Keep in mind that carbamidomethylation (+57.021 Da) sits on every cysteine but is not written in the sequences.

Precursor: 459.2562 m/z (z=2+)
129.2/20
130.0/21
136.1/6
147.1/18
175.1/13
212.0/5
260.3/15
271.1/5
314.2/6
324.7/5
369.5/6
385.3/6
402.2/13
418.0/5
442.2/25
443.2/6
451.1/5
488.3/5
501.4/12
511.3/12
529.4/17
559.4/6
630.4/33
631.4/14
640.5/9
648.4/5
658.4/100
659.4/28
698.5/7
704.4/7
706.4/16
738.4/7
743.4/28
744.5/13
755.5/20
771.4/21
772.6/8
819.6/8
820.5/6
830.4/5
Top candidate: GRLDSELK (almost certain)
Formula: C38H68N12O14
Precursor mass error: +0.1 ppm
Bonds covered: 5 of 7
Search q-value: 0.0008
Neutral mass: 916.498 Da
Identified fragments:
129.2/20 = y1-H2O+
130.0/21 = y1-NH3+
136.1/6 = ?
147.1/18 = y1+
175.1/13 = ?
212.0/5 = ?
260.3/15 = y2+
271.1/5 = ?
314.2/6 = ?
324.7/5 = ?
369.5/6 = ?
385.3/6 = ?
402.2/13 = ?
418.0/5 = ?
442.2/25 = b4+
443.2/6 = b4+ 13C
451.1/5 = ?
488.3/5 = ?
501.4/12 = a5+
511.3/12 = b5-H2O+
529.4/17 = b5+
559.4/6 = ?
630.4/33 = ?
631.4/14 = ?
640.5/9 = ?
648.4/5 = ?
658.4/100 = b6+
659.4/28 = b6+ 13C
698.5/7 = ?
704.4/7 = y6+
706.4/16 = ?
738.4/7 = ?
743.4/28 = ?
744.5/13 = ?
755.5/20 = ?
771.4/21 = b7+
772.6/8 = b7+ 13C
819.6/8 = ?
820.5/6 = ?
830.4/5 = ?

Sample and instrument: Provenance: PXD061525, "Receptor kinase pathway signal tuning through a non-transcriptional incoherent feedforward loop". The sample was obtained from Arabidopsis thaliana. Sample conditions: treatment: CLE45 peptide; material: roots; dose: 20 nM; time: 3 h treatment; extract: anti-GFP immunoprecipitate, gel lane 15-250 kDa. Proteins were cut into peptides with trypsin. Spectra from Orbitrap Fusion. Fragments were measured at unit resolution, so match them within 0.5 m/z.